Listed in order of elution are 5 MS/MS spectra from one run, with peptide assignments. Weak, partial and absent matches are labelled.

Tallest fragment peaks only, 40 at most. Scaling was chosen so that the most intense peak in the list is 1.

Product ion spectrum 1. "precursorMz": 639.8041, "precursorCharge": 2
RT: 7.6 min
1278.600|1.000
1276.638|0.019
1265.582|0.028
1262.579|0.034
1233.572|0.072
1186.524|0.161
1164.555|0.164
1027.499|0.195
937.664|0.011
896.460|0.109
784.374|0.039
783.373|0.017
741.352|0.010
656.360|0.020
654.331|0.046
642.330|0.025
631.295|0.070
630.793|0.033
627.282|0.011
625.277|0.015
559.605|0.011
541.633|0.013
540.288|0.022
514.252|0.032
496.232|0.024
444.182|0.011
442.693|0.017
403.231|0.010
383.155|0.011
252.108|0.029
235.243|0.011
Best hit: GH(+57.02)MLENHVER
Confidence: toss-up, 45%
Other candidates: (+57.02)-GHMLENHVER, toss-up, 40%
The site of the modification is ambiguous.
Assignments for the leading candidate: 1278.60 p; 1027.50 y8; 896.46 y7; 631.30 p-NH3^2; 654.33 y5; 630.79 p-H2O^2; 514.25 y8^2; 252.11 b2; 496.23 b4; 540.29 y4; 783.37 y6; 625.28 b5; 383.16 b3; 403.23 y3

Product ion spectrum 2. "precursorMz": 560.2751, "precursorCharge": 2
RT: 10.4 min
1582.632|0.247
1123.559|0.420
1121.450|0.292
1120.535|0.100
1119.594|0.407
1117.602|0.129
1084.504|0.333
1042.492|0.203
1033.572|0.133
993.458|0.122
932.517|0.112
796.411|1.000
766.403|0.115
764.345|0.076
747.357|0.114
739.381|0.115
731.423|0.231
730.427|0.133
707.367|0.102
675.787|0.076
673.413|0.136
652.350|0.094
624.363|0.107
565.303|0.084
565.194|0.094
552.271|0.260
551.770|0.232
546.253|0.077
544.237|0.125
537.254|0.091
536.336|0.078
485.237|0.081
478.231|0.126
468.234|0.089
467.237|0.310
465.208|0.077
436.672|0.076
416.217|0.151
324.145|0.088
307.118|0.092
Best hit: WHGSSPHGVR
Confidence: very likely, 90%
Other candidates: none
PTMs: none
Bond coverage: 4 of 9
Assignments: 796.41 y8; 467.24 y9^2; 552.27 p-NH3^2 isotope; 551.77 p-NH3^2; 739.38 y7; 652.35 y6; 324.15 b2

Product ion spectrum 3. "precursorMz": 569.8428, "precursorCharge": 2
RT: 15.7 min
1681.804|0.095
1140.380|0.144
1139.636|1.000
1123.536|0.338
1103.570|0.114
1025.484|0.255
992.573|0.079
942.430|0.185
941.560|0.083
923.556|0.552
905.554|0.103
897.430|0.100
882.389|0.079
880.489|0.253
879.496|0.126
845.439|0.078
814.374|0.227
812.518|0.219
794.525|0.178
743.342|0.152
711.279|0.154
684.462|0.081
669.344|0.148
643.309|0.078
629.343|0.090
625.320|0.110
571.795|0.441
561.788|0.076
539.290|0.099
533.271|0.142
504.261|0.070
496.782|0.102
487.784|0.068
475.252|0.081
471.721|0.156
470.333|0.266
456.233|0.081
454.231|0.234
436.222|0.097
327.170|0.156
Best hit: SKE(-18.01)QLTPLIK
Confidence: likely, 75%
Other candidates: S(-18.01)KEQLTPLIK, long shot, 15%
The site of the modification is ambiguous.
Assignments for the leading candidate: 923.56 y8; 470.33 y4; 454.23 int E(-18.01)QLT; 812.52 y7; 794.53 y7-H2O; 327.17 b3; 669.34 b6; 879.50 b8; 905.55 y8-H2O; 684.46 y6; 992.57 b9; 487.78 b9-H2O^2

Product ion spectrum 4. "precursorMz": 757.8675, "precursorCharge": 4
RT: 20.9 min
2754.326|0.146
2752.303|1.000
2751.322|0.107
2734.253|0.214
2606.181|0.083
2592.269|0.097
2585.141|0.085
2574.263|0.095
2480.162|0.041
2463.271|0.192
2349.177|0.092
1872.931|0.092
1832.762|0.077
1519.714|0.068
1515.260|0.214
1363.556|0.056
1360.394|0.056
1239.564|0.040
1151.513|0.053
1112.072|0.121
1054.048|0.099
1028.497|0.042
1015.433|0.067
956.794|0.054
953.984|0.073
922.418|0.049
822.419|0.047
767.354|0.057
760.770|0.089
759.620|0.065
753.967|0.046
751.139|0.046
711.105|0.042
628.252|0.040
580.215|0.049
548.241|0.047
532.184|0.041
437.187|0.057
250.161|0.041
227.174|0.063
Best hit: no confident match

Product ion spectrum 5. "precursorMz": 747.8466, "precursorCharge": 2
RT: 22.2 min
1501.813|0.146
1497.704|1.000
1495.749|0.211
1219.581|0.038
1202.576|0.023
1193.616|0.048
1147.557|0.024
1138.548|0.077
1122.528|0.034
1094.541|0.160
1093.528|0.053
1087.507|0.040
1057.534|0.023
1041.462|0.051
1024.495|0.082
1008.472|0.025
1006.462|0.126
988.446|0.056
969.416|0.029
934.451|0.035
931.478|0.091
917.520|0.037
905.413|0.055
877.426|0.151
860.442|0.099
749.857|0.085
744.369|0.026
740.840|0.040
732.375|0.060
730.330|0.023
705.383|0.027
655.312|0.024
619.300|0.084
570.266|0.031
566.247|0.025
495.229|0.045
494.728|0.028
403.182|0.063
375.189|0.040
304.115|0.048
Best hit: no reliable match

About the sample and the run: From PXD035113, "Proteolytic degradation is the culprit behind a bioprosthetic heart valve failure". The sample originates from Homo sapiens. Enzyme used for proteolysis: trypsin. Run on maXis.